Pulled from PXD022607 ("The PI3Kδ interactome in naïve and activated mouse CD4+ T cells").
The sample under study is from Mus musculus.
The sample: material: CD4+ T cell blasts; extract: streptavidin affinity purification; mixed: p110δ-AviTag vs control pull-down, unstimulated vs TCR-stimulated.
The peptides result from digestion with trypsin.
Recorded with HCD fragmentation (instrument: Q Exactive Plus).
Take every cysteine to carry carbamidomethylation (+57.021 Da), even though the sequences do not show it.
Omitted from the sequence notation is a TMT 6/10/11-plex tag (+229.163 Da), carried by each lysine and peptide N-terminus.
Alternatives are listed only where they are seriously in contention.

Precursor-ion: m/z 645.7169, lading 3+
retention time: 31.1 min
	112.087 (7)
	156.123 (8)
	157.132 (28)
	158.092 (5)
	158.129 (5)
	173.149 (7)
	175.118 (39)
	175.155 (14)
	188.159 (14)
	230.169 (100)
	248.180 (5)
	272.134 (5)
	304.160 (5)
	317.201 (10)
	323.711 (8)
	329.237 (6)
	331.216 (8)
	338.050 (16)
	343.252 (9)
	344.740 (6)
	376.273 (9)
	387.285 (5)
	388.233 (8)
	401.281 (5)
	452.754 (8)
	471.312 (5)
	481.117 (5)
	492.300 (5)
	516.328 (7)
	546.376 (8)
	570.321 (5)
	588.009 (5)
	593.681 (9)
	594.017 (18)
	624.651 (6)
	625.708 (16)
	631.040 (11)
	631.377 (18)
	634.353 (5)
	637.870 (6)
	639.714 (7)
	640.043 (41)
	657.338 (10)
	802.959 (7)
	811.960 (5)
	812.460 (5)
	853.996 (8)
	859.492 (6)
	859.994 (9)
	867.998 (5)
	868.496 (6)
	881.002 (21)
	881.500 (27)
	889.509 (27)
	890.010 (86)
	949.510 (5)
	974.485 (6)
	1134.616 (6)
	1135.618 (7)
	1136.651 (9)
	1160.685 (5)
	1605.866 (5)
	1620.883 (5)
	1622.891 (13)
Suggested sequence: TKLTEEEKNR, secure
Modifications: only the fixed ones
Elemental formula: C75[13C]12H150N19[15N]3O26
Calculated mass: 1934.1405 Da
Backbone bonds with an ion: 7 of 9
Protein: Alpha-S2-casein (CSN1S2, P02663)
Protein positions: 166-175
Protein's organism: Bos taurus
Precursor neutral mass: 1934.129 Da
Residues whose order the peaks leave open: T4-E5, K8-N9
Assignments: 112.087 [imm R-NH3], 158.092 [y1-NH3], 175.118 [y1], 230.169 [whole tag], 272.134 [y2-NH3], 323.711 [y3^2+], 331.216 [b1], 344.740 [b2^2+], 388.233 [y4^2+], 401.281 [b3^2+], 452.754 [y5^2+], 516.328 [b5^2+], 639.714 [prec-H2O^3+], 640.043 [prec-NH3^3+], 1160.685 [b6]